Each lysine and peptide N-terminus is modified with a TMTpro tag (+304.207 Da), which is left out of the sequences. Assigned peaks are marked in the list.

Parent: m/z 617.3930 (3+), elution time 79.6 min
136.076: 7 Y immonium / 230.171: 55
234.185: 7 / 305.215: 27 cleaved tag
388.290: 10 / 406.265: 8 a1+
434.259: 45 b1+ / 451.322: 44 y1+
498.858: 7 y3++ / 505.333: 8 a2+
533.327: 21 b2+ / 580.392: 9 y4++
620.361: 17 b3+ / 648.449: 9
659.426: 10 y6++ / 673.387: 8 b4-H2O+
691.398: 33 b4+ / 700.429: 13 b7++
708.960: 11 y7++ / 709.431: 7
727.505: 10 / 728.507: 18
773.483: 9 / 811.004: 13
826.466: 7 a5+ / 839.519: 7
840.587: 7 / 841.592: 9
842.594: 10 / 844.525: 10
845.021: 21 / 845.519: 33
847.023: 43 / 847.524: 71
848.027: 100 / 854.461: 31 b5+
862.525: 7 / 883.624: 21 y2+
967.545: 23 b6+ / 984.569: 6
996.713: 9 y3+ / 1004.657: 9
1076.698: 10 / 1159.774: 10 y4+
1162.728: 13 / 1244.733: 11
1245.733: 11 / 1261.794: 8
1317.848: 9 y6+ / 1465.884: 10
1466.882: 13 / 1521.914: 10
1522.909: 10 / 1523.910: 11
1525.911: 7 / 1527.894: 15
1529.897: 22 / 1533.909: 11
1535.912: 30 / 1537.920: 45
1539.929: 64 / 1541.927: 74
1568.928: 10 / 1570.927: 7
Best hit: EVSAYIKK
Confidence in the match: confident, 99%
Modifications: only the fixed ones; Bonds covered: 7 of 7; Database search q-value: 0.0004; From protein: Elongation factor 1-alpha 2 (Eef1a2, P62631); Species: Mus musculus

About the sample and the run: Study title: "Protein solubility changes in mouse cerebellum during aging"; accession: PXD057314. Species sampled: Mus musculus. Digest: trypsin. The spectra come from Orbitrap Exploris 480, and fragmentation was by HCD.